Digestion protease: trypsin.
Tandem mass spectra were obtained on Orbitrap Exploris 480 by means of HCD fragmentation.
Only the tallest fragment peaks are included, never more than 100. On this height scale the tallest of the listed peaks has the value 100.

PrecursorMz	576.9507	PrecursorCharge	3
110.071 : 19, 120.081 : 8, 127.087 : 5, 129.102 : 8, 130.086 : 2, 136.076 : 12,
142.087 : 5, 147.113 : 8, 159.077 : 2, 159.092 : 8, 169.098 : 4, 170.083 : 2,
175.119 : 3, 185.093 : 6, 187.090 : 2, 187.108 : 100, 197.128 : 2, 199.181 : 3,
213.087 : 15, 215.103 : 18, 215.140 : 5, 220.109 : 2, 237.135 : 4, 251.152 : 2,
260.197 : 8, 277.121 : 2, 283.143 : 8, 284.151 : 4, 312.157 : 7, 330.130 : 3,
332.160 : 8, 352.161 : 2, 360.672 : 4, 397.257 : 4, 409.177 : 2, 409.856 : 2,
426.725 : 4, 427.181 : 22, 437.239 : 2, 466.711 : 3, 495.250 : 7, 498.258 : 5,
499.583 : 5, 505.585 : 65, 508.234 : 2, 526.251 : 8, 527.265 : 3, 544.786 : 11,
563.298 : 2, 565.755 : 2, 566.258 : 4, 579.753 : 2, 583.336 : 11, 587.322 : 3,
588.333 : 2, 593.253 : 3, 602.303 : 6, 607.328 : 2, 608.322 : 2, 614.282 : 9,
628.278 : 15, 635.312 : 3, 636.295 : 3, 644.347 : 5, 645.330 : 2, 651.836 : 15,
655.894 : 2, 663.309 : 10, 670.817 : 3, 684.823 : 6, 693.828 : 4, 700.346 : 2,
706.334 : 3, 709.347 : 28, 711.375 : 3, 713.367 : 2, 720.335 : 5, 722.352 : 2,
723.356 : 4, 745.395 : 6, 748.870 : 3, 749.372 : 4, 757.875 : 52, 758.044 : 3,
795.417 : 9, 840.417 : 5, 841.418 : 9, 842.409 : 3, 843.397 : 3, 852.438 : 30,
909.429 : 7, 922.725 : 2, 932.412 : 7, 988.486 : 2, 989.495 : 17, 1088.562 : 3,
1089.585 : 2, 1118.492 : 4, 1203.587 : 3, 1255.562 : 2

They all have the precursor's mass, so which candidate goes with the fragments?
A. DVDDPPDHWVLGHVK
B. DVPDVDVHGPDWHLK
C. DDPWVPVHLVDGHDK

Answer: B
b and y ion matches: 5 for A, 20 for B and 2 for C.

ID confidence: 0.99
Fragment ions: 147.113: y(1), 260.197: y(2), 397.257: y(3), 583.336: y(4), 795.417: y(6), 852.438: y(7), 426.725: y(7)²⁺, 989.495: y(8), 495.250: y(8)²⁺, 1088.562: y(9), 544.786: y(9)²⁺, 1203.587: y(10), 602.303: y(10)²⁺, 651.836: y(11)²⁺, 709.347: y(12)²⁺, 757.875: y(13)²⁺, 505.585: y(13)³⁺, 215.103: b(2), 312.157: b(3), 427.181: b(4), 526.251: b(5), 129.102: y(1)-H2O, 130.086: y(1)-NH3, 700.346: y(12)-H2O²⁺, 748.870: y(13)-H2O²⁺, 409.177: b(4)-H2O, 187.108: a(2), 498.258: a(5), 185.093: int PD-CO, 197.128: int VP, 213.087: int PD, 237.135: int VH, 251.152: int HL, 330.130: int DVD, 352.161: int DVH, 663.309: int PDVDVH, 110.071: imm H, 159.092: imm W, 749.372: y(13)-H2O²⁺ 13C